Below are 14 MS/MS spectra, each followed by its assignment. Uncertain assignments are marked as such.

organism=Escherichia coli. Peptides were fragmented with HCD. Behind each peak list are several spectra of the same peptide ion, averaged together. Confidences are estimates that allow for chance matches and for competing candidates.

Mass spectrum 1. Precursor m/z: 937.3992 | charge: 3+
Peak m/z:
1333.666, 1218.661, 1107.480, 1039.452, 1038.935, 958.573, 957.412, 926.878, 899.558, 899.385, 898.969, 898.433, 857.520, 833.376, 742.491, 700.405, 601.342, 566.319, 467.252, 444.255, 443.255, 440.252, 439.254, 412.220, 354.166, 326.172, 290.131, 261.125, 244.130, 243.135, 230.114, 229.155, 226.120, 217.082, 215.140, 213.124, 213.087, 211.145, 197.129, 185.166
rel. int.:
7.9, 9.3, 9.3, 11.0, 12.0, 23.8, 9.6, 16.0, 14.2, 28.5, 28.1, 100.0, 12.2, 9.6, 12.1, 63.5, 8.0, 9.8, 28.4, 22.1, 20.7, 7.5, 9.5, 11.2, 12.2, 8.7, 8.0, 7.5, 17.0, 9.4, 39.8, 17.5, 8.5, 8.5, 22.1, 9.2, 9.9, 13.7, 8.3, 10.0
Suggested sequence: WMYHYC(cam)C(cam)DNFDEMTDINKVLR
How sure: good, 90%
Modified residues: carbamidomethylation on C6 and carbamidomethylation on C7; Monoisotopic mass: 2809.1757 Da; Matched intensity: 11%; Backbone bonds with an ion: 5 of 20; Residues the ladder does not order: W1-F10, E12-M13, I16-R21
Assignments:
- 958.573: y8
- 857.520: y7
- 742.491: y6
- 1218.661: y10
- 290.131: a2
- 1333.666: y11

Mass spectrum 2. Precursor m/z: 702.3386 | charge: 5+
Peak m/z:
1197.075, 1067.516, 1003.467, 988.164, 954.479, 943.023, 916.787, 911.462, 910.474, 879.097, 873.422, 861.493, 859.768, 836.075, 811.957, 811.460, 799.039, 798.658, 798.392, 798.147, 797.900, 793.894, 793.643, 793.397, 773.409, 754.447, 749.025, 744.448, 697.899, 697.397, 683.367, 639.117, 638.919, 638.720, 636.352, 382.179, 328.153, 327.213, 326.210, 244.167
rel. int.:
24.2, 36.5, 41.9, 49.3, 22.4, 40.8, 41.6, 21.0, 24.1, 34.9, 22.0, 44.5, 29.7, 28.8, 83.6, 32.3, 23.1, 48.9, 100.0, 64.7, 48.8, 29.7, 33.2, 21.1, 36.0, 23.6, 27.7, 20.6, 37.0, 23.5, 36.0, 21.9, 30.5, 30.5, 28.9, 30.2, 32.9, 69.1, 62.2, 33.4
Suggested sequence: GEMPETLLEIMQKEQCDLLVCGHHHSFINR
How sure: tentative, 60%
Next best: other - tentative, 40%
Assignments:
- 773.409: y6
- 638.919: y27^5
- 636.352: y5
- 910.474: y7
- 799.039: y20^3
- 639.117: y27^5 M+1

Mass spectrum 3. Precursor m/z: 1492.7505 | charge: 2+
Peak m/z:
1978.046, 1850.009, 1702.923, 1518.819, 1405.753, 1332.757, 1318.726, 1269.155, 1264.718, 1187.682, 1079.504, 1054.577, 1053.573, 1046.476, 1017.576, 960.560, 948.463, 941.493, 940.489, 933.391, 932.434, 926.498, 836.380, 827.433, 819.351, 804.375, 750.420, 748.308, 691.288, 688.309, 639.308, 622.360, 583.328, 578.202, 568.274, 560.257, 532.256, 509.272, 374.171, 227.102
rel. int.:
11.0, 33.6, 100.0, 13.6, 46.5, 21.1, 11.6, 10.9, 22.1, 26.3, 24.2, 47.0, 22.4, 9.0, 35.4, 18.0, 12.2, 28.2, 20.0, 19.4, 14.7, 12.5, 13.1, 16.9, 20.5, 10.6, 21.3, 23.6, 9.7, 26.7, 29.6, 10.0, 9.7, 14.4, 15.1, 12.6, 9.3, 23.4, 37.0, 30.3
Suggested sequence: LMPEFWQFPT(hexnac)VSMGLGPIGAIYQAK
How sure: good, 90%
Modified residues: an N-acetylhexosamine on T10; Monoisotopic mass: 2983.4864 Da; Matched intensity: 36%; Backbone bonds with an ion: 11 of 24; Residues the ladder does not order: L1-W6, P9-V11, G14-L15, P17-I18, G19-A20, Y22-K25
Assignments:
- 1405.753: y14
- 374.171: int(PEF)
- 1017.576: y10
- 688.309: int(PEFWQ)
- 1187.682: y12
- 1079.504: b8
- 509.272: y4
- 750.420: y7
- 960.560: y9
- 932.434: b7
- 560.257: int(PEFW)
- 1318.726: y13
- 804.375: b6
- 622.360: y5

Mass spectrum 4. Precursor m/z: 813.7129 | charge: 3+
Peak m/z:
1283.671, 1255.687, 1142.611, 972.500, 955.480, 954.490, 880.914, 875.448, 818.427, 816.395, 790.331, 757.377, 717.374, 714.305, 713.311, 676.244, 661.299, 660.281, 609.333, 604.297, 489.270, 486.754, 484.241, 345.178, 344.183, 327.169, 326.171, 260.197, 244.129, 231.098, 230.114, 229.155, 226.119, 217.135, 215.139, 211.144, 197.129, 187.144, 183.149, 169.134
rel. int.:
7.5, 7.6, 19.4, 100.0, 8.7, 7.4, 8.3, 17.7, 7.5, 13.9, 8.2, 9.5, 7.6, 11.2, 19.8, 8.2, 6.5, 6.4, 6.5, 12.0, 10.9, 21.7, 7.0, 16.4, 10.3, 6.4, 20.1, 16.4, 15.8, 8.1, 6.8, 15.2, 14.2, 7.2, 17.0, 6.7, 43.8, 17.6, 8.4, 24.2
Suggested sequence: LTEMGFPC(gsh)IGLPGTIDNDIK
How sure: firm, 99%
Modified residues: glutathionylation on C8; Monoisotopic mass: 2438.1168 Da; Matched intensity: 69%; Backbone bonds with an ion: 12 of 19; Residues the ladder does not order: L1-T2, M4-F6, P7-C8, G10-L11, N17-D18, I19-K20
Assignments:
- 972.500: y9
- 197.129: b2-H2O
- 486.754: y9^2
- 326.171: b3-H2O
- 1142.611: y11
- 875.448: y8
- 187.144: a2
- 215.139: b2
- 260.197: y2
- 604.297: y5
- 489.270: y4
- 344.183: b3
- 955.480: y9-NH3
- 183.149: int(LP-CO)
- 880.914: y14^2
- 676.244: int(PC(gsh)IG)
- 231.098: int(TE)
- 1255.687: y12
- 717.374: y6
- 818.427: y7
- 954.490: y9-H2O
- 484.241: int(PGTID)
- 211.144: int(LP)
- 661.299: b6-H2O
- 327.169: b3-H2O M+1

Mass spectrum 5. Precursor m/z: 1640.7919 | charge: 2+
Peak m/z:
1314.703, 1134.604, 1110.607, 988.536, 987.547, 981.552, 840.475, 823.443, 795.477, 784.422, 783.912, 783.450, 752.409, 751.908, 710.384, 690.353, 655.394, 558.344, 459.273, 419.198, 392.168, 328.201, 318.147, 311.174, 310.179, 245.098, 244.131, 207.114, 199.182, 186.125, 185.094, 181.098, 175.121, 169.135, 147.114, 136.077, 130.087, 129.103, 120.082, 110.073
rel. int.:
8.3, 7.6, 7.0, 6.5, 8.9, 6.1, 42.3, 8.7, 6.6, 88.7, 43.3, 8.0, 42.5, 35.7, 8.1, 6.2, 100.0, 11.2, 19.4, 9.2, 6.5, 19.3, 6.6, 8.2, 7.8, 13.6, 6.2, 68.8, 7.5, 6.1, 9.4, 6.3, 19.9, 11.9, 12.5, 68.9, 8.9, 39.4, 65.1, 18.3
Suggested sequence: M(ox)AYTTFSQTKNDQLKEPM(ox)FFGQPVNVAR
How sure: good, 90%
Modified residues: oxidation on M1 and oxidation on M18; Monoisotopic mass: 3279.5693 Da; Matched intensity: 49%; Backbone bonds with an ion: 8 of 27; Residues the ladder does not order: M1-M18, N25-A27
Assignments:
- 655.394: y6
- 136.077: Y immonium
- 120.082: F immonium
- 840.475: y8
- 175.121: y1
- 459.273: y4
- 328.201: y3-NH3
- 245.098: int(PM(ox))
- 558.344: y5
- 419.198: b4-CH4SO
- 987.547: y9
- 823.443: y8-NH3
- 1314.703: y12-CH4SO
- 311.174: int(PVN)
- 783.450: y7
- 1134.604: y10
- 318.147: b3-CH4SO
- 392.168: int(PM(ox)F)
- 988.536: y9 M+1

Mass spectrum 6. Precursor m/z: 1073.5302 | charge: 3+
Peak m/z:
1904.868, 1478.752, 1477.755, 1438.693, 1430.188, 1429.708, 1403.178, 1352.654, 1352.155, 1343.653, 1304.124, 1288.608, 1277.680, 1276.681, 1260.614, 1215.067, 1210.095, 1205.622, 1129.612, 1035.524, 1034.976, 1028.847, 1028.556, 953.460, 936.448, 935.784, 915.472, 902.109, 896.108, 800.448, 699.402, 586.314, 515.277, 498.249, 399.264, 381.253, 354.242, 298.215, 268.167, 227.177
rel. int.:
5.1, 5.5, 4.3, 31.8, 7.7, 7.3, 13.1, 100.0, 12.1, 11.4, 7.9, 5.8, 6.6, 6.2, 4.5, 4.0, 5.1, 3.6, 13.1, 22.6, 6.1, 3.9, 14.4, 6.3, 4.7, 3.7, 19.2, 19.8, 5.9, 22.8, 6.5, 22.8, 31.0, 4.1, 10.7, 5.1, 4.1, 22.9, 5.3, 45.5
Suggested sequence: LLATPSTC(cam)VQF(deam)KPHC(cam)SNFTLDTIAPGWR
How sure: firm, 99%
Modified residues: carbamidomethylation on C8, deamidation on F11 and carbamidomethylation on C15; Monoisotopic mass: 3217.5689 Da; Matched intensity: 70%; Backbone bonds with an ion: 14 of 27; Residues the ladder does not order: P5-K12, P13-C15, S16-N17, P25-G26, W27-R28
Assignments:
- 1352.654: b24^2
- 227.177: b2
- 515.277: y4
- 298.215: b3
- 800.448: y7
- 586.314: y5
- 915.472: y8
- 1028.556: y9
- 1129.612: y10
- 1343.653: b24-H2O^2
- 399.264: b4
- 1430.188: b26^2 M+1
- 1429.708: b26^2
- 1277.680: y11 M+1
- 699.402: y6
- 1276.681: y11
- 1478.752: y13 M+1
- 1210.095: b21^2
- 381.253: b4-H2O
- 936.448: y16^2
- 1260.614: b22^2
- 1477.755: y13
- 498.249: y4-NH3

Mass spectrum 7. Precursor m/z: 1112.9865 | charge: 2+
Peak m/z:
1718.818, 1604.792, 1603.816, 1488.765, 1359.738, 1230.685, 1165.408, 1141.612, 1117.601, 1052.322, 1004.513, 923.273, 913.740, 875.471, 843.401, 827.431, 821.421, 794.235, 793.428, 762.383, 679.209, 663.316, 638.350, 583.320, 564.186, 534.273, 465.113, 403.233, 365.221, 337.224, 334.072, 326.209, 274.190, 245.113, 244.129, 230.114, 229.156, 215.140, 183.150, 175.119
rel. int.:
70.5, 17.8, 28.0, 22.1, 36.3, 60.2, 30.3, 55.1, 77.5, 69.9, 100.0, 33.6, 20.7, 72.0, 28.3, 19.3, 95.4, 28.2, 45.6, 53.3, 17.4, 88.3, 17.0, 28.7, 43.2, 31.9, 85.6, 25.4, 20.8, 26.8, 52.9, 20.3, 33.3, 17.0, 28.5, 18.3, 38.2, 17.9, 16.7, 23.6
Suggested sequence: C(cm)DMVDDEELLELVEMEVR
How sure: firm, 99%
Modified residues: carboxymethylation on C1; Monoisotopic mass: 2223.9585 Da; Matched intensity: 45%; Backbone bonds with an ion: 14 of 17; Residues the ladder does not order: C1-V4
Assignments:
- 1004.513: y8
- 663.316: y5
- 1117.601: y9
- 875.471: y7
- 1718.818: y14
- 1230.685: y10
- 762.383: y6
- 1359.738: y11
- 274.190: y2
- 534.273: y4
- 1603.816: y13
- 403.233: y3
- 175.119: y1
- 1488.765: y12

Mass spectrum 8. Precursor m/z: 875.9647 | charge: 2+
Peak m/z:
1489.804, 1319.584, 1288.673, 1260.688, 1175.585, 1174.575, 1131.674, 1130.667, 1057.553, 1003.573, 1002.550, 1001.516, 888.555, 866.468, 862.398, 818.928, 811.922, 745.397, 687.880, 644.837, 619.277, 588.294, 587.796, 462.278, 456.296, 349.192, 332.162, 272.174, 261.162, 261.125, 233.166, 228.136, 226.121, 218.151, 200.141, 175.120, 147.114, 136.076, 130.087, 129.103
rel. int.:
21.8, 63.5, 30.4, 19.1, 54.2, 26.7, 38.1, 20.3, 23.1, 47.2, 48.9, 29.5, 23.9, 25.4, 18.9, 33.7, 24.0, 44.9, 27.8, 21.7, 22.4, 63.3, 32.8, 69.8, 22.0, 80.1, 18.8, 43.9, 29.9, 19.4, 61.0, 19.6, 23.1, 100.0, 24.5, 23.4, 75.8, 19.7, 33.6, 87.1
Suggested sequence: LFDNEKDIQAIL(diox)TAK
How sure: good, 90%
Modified residues: dioxidation on L12; Monoisotopic mass: 1749.9149 Da; Matched intensity: 34%; Backbone bonds with an ion: 6 of 14; Residues the ladder does not order: L1-F2, D3-E5, K6-D7, I8-A10, I11-T13
Assignments:
- 218.151: y2
- 129.103: y1-H2O
- 147.114: y1
- 233.166: a2
- 130.087: y1-NH3
- 587.796: b10^2
- 261.162: b2
- 1174.575: b10
- 200.141: y2-H2O
- 619.277: b5
- 862.398: b7

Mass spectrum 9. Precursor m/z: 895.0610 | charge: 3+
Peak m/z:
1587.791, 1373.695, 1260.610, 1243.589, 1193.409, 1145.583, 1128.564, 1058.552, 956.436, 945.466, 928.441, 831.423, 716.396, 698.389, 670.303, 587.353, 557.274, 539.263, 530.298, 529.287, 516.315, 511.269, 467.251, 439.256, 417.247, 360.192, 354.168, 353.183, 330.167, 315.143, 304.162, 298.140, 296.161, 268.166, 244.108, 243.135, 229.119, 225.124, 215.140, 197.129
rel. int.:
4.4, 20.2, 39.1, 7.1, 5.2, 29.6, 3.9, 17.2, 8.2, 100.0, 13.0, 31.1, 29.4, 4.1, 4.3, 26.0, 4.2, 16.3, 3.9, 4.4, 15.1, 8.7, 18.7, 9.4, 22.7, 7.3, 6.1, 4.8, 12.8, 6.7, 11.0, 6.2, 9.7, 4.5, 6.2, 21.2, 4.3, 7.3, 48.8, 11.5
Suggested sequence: ELAGWMC(gsh)DVLDSINDEAVIER
How sure: firm, 99%
Modified residues: glutathionylation on C7; Monoisotopic mass: 2682.1612 Da; Matched intensity: 83%; Backbone bonds with an ion: 14 of 20; Residues the ladder does not order: E1-L2, A3-W5, M6-C7, D8-V9, E20-R21
Assignments:
- 945.466: y8
- 215.140: a2
- 1260.610: y11
- 831.423: y7
- 1145.583: y10
- 716.396: y6
- 587.353: y5
- 417.247: y3
- 243.135: b2
- 1373.695: y12
- 1058.552: y9
- 539.263: b5-H2O
- 516.315: y4
- 928.441: y8-NH3
- 304.162: y2
- 296.161: b3-H2O
- 225.124: b2-H2O
- 1243.589: y11-NH3
- 315.143: int(AGW)
- 244.108: int(GW)
- 1193.409: b8-H2O
- 353.183: b4-H2O
- 1587.791: y14
- 229.119: int(LD)
- 670.303: b6-H2O
- 557.274: b5
- 698.389: y6-H2O
- 1128.564: y10-NH3

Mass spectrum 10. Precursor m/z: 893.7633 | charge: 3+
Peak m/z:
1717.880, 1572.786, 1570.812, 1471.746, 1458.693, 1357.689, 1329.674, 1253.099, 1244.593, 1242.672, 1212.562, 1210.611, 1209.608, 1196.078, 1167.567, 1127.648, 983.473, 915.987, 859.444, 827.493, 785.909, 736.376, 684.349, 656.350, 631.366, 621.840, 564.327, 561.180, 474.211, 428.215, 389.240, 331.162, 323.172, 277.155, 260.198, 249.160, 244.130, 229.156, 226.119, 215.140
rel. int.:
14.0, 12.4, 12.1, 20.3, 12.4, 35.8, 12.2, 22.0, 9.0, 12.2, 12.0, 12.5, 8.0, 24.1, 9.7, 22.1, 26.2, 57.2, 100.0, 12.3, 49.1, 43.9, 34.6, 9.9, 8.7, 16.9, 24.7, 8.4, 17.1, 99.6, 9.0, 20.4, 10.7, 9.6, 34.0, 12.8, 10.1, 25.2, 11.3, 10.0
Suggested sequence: TANGCEAVCIFVNDDGSRPVLEELK
How sure: good, 90%
Modified residues: none; Monoisotopic mass: 2678.2680 Da; Matched intensity: 52%; Backbone bonds with an ion: 11 of 24; Residues the ladder does not order: T1-C9, G16-R18, P19-V20, L21-E22, L24-K25
Assignments:
- 859.444: y15^2
- 915.987: y16^2
- 785.909: y14^2
- 736.376: y13^2
- 1357.689: y12
- 260.198: y2
- 564.327: y10^2
- 1127.648: y10
- 1471.746: y13
- 621.840: y11^2
- 1717.880: y15
- 827.493: y7
- 1242.672: y11
- 1570.812: y14
- 389.240: y3
- 631.366: y5

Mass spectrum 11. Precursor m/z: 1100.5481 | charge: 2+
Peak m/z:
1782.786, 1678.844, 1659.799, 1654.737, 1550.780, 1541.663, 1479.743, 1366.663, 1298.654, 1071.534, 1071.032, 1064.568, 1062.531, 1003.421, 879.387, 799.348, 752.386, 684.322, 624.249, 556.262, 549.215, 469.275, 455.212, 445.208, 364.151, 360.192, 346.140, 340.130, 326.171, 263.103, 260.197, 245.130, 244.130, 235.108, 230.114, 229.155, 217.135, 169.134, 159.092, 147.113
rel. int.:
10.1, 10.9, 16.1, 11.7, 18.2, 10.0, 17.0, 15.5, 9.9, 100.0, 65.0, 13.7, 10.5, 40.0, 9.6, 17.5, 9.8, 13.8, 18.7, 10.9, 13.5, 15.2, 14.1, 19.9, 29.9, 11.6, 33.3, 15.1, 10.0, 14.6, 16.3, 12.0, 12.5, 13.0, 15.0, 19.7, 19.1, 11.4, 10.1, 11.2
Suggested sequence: DFTVQALC(cam)PECHQALQVLK
How sure: tentative, 60%
Next best: other - tentative, 40%
Assignments:
- 346.140: b3-H2O
- 364.151: b3
- 445.208: b4-H2O
- 260.197: y2
- 263.103: b2
- 235.108: a2
- 147.113: y1

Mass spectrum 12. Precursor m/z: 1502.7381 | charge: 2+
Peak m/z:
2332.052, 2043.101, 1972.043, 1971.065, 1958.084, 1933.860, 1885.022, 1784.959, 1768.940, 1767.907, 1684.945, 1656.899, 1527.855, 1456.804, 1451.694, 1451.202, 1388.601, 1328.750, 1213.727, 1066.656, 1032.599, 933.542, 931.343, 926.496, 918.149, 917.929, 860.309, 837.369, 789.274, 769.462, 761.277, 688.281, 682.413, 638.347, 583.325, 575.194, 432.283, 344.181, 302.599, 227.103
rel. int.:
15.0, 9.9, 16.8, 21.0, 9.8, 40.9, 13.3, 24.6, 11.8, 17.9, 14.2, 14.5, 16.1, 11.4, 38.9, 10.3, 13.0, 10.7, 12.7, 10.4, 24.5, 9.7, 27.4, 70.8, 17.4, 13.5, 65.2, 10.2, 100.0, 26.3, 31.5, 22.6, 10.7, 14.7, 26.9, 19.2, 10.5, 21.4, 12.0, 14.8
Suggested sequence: QTGCAMLC(cam)AANVQEAQDFALISHIATLK
How sure: good, 90%
Modified residues: carbamidomethylation on C8; Monoisotopic mass: 3003.4616 Da; Matched intensity: 24%; Backbone bonds with an ion: 10 of 27; Residues the ladder does not order: Q1-V12, A19-I21, H23-I24, A25-K28
Assignments:
- 769.462: y7
- 1784.959: y16
- 688.281: b7-NH3
- 575.194: b6-NH3
- 1767.907: y16-NH3
- 1527.855: y14
- 1656.899: y15
- 1213.727: y11
- 1456.804: y13
- 1328.750: y12
- 682.413: y6
- 432.283: y4
- 1066.656: y10

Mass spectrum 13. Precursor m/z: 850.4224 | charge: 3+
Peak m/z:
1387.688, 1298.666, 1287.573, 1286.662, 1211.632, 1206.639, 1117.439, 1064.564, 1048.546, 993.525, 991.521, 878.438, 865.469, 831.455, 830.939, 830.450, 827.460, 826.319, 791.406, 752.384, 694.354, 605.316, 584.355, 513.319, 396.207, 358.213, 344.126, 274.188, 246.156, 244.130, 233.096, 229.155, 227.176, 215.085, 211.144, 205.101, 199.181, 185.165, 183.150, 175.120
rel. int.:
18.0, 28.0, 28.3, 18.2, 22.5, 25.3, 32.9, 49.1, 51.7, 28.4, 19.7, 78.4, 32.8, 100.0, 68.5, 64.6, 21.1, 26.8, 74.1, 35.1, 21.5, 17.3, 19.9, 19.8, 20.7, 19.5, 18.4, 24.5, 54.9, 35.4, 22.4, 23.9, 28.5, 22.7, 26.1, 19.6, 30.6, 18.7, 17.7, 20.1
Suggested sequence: LVPPGACGELC(cam)FSGLGISPGYLDAR
How sure: good, 90%
Modified residues: carbamidomethylation on C11; Monoisotopic mass: 2548.2454 Da; Matched intensity: 28%; Backbone bonds with an ion: 7 of 24; Residues the ladder does not order: L1-L15, G20-D23
Assignments:
- 878.438: y8
- 791.406: y7
- 246.156: y2
- 1048.546: y10
- 694.354: y6
- 396.207: y7^2
- 175.120: y1
- 991.521: y9
- 185.165: a2

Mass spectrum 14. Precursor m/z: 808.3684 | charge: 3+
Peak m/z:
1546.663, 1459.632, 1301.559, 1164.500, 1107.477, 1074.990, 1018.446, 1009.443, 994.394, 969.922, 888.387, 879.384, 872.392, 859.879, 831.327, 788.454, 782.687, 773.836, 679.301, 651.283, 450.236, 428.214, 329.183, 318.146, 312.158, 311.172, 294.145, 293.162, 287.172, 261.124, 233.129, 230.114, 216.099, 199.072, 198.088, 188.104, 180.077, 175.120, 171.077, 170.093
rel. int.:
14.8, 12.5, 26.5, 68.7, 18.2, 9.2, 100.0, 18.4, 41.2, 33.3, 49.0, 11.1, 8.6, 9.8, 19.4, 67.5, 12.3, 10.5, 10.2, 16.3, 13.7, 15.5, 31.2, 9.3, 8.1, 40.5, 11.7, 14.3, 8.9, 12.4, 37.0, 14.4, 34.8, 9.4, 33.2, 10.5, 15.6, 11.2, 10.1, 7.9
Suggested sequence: QSLPYGTASGTHGLYFC(cam)AYCAR
How sure: tentative, 60%
Next best: other - tentative, 40%
Assignments:
- 888.387: b9-NH3
- 311.172: b3-H2O
- 216.099: b2
- 198.088: b2-H2O
- 329.183: b3
- 230.114: int(GTA)
- 175.120: y1
- 188.104: a2
- 199.072: b2-NH3
- 318.146: int(PYG)
- 312.158: b3-NH3